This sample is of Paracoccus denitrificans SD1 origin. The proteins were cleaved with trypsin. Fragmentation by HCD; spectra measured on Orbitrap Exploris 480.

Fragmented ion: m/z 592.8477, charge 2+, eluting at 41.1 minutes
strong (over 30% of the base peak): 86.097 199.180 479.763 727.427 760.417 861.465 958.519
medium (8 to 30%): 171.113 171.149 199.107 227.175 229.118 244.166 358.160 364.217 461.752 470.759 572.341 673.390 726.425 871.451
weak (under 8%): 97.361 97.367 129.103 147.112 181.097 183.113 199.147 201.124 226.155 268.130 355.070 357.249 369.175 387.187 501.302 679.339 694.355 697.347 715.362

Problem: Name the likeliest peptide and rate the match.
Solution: LLPTSTAGSLPK
Chance of being right: 0.99

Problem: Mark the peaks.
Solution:
479.763  y10²⁺
958.519  y10
86.097  imm L/I
199.180  a2
760.417  y8
861.465  y9
244.166  y2
199.107  int PT
171.113  int PT-CO
227.175  b2
673.390  y7
470.759  y10-H2O²⁺
572.341  y6
501.302  y5
181.097  int PT-H2O
183.113  int SL-H2O
201.124  int SL
129.103  y1-H2O
226.155  y2-H2O
357.249  y3
147.112  y1
387.187  int PTST

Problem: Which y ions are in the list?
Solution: y1, y2, y3, y5, y6, y7, y8, y9 and y10.